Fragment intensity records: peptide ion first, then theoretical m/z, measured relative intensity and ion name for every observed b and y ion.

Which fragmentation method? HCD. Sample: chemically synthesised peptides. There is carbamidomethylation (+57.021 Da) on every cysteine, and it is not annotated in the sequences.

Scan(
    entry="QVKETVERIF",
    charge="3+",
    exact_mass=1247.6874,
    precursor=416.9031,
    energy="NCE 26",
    peakList={218.139: (40, "y3++"), 228.134: (10, "b2+"), 243.140: (30, "b4++"), 282.661: (20, "y4++"), 293.663: (20, "b5++"), 332.195: (20, "y5++"), 343.198: (10, "b6++"), 407.719: (30, "b7++"), 435.271: (509, "y3+"), 485.272: (20, "b4+"), 511.287: (90, "y8++"), 560.822: (20, "y9++"), 564.314: (999, "y4+"), 586.320: (140, "b5+"), 663.382: (70, "y5+"), 685.388: (30, "b6+"), 764.430: (30, "y6+"), 814.430: (20, "b7+"), 893.473: (40, "y7+")}
)

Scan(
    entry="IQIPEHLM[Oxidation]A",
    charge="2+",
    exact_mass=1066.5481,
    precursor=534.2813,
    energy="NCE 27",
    peakList={237.090: (30, "y2+"), 242.150: (999, "b2+"), 350.174: (20, "y3+"), 355.234: (130, "b3+"), 357.168: (90, "y6++"), 413.710: (20, "y7++"), 477.739: (20, "y8++"), 487.233: (90, "y4+"), 616.276: (20, "y5+"), 713.329: (899, "y6+"), 718.388: (10, "b6+"), 826.413: (599, "y7+"), 954.471: (40, "y8+")}
)

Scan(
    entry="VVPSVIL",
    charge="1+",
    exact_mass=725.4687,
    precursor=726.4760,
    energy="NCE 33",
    peakList={199.144: (140, "b2+"), 245.186: (120, "y2+"), 296.197: (30, "b3+"), 344.254: (40, "y3+"), 383.229: (200, "b4+"), 482.297: (90, "b5+"), 528.339: (999, "y5+"), 595.381: (70, "b6+"), 627.408: (30, "y6+")}
)

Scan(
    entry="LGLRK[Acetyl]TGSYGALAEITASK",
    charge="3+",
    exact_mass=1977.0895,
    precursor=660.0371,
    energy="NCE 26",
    peakList={147.113: (210, "y1+"), 171.113: (70, "b2+"), 284.197: (60, "b3+"), 305.182: (40, "y3+"), 406.230: (200, "y4+"), 416.742: (130, "y8++"), 428.256: (150, "b8++"), 509.788: (140, "b9++"), 519.314: (180, "y5+"), 538.298: (270, "b10++"), 573.817: (519, "b11++"), 648.356: (549, "y6+"), 665.878: (50, "b13++"), 719.393: (999, "y7+"), 730.399: (70, "b14++"), 832.477: (639, "y8+"), 847.957: (110, "y16++"), 855.505: (250, "b8+"), 903.515: (220, "y9+"), 904.499: (340, "y17++"), 933.010: (170, "y18++"), 960.536: (629, "y10+"), 1018.568: (160, "b9+"), 1075.589: (140, "b10+"), 1123.599: (70, "y11+"), 1146.627: (320, "b11+")}
)

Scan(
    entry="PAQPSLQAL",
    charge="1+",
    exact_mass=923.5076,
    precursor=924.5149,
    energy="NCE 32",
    peakList={132.102: (40, "y1+"), 169.097: (130, "b2+"), 297.156: (999, "b3+"), 331.198: (120, "y3+"), 394.208: (100, "b4+"), 444.282: (50, "y4+"), 481.241: (180, "b5+"), 594.325: (270, "b6+"), 628.366: (949, "y6+"), 722.383: (200, "b7+"), 756.425: (60, "y7+"), 793.420: (140, "b8+")}
)

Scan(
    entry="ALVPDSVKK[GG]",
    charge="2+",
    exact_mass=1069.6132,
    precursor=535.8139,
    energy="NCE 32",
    peakList={185.128: (589, "b2+"), 261.156: (40, "y1+"), 284.197: (80, "b3+"), 389.251: (160, "y2+"), 394.219: (549, "y6++"), 443.753: (70, "y7++"), 488.319: (30, "y3+"), 575.351: (130, "y4+"), 682.377: (20, "b7+"), 690.378: (130, "y5+"), 787.431: (999, "y6+"), 886.499: (60, "y7+")}
)

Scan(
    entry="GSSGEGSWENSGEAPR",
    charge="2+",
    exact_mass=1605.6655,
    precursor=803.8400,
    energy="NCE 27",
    peakList={145.061: (70, "b2+"), 175.119: (40, "y1+"), 272.172: (500, "y2+"), 289.114: (40, "b4+"), 343.209: (430, "y3+"), 418.157: (150, "b5+"), 472.251: (80, "y4+"), 475.178: (50, "b6+"), 523.239: (30, "y9++"), 529.273: (270, "y5+"), 562.210: (80, "b7+"), 595.265: (10, "y11++"), 616.305: (330, "y6+"), 659.787: (60, "y12++"), 688.297: (160, "y13++"), 730.348: (589, "y7+"), 731.813: (220, "y14++"), 748.290: (60, "b8+"), 775.329: (40, "y15++"), 859.390: (819, "y8+"), 877.332: (50, "b9+"), 991.375: (30, "b10+"), 1045.470: (789, "y9+"), 1078.407: (30, "b11+"), 1132.502: (400, "y10+"), 1189.523: (999, "y11+"), 1264.471: (30, "b13+"), 1318.566: (130, "y12+"), 1335.508: (50, "b14+"), 1375.587: (100, "y13+"), 1462.619: (30, "y14+")}
)

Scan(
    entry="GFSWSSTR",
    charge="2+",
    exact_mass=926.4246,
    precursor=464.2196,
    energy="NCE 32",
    peakList={175.119: (110, "y1+"), 205.097: (260, "b2+"), 276.167: (40, "y2+"), 292.129: (80, "b3+"), 318.659: (10, "y5++"), 363.199: (170, "y3+"), 450.231: (819, "y4+"), 636.310: (420, "y5+"), 723.342: (999, "y6+")}
)

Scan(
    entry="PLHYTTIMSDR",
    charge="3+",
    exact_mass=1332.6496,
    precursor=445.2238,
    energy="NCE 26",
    peakList={175.119: (90, "y1+"), 254.613: (70, "y4++"), 256.137: (10, "b4++"), 290.146: (30, "y2+"), 306.661: (80, "b5++"), 311.155: (30, "y5++"), 348.203: (80, "b3+"), 357.184: (60, "b6++"), 377.178: (460, "y3+"), 413.727: (10, "b7++"), 508.218: (999, "y4+"), 511.266: (50, "b4+"), 612.314: (50, "b5+"), 621.302: (180, "y5+"), 713.362: (190, "b6+"), 722.350: (90, "y6+"), 823.398: (10, "y7+"), 826.446: (40, "b7+")}
)

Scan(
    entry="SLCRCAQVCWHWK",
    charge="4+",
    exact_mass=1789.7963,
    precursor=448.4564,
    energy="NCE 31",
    peakList={147.113: (292, "y1+"), 201.123: (446, "b2+"), 235.629: (31, "y3++"), 328.669: (61, "y4++"), 333.192: (768, "y2+"), 374.665: (31, "b6++"), 408.684: (277, "y5++"), 438.694: (31, "b7++"), 458.218: (154, "y6++"), 470.251: (569, "y3+"), 477.557: (61, "y10+++"), 530.901: (569, "y11+++"), 568.595: (92, "y12+++"), 656.330: (538, "y4+"), 661.284: (61, "b10++"), 715.832: (31, "y10++"), 748.323: (77, "b6+"), 795.847: (92, "y11++"), 816.361: (999, "y5+"), 876.381: (31, "b7+"), 915.429: (400, "y6+"), 1043.488: (15, "y7+")}
)

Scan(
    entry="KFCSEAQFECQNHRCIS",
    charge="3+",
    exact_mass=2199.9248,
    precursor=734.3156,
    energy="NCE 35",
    peakList={106.050: (67, "y1+"), 110.071: (266, "immonium H"), 276.171: (333, "b2+"), 326.642: (33, "b5++"), 336.666: (133, "y5++"), 362.160: (67, "b6++"), 379.165: (67, "y3+"), 426.189: (67, "b7++"), 436.201: (233, "b3+"), 499.724: (67, "b8++"), 523.233: (100, "b4+"), 535.266: (999, "y4+"), 537.732: (233, "y8++"), 602.253: (133, "y9++"), 652.276: (599, "b5+"), 672.325: (799, "y5+"), 675.788: (266, "y10++"), 723.313: (632, "b6+"), 739.817: (100, "y11++"), 775.335: (333, "y12++"), 786.368: (766, "y6+"), 839.857: (166, "y13++"), 851.372: (666, "b7+"), 883.373: (300, "y14++"), 911.891: (100, "b14++"), 914.426: (466, "y7+"), 963.388: (466, "y15++"), 998.440: (166, "b8+"), 1036.922: (333, "y16++"), 1074.457: (832, "y8+"), 1127.483: (166, "b9+"), 1203.499: (466, "y9+"), 1350.568: (366, "y10+"), 1478.626: (67, "y11+")}
)

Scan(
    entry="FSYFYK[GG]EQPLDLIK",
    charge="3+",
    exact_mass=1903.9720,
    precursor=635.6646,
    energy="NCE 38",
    peakList={147.113: (480, "y1+"), 235.108: (320, "b2+"), 260.197: (330, "y2+"), 349.726: (80, "y6++"), 373.281: (140, "y3+"), 398.171: (260, "b3+"), 488.308: (270, "y4+"), 601.392: (100, "y5+"), 698.445: (999, "y6+"), 826.503: (120, "y7+"), 955.546: (370, "y8+"), 1197.684: (130, "y9+")}
)

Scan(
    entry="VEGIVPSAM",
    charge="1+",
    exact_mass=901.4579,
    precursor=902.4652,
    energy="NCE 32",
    peakList={150.058: (60, "y1+"), 221.095: (80, "y2+"), 229.118: (120, "b2+"), 286.140: (310, "b3+"), 308.127: (80, "y3+"), 399.224: (410, "b4+"), 405.180: (999, "y4+"), 498.292: (60, "b5+"), 504.249: (140, "y5+"), 753.414: (20, "b8+")}
)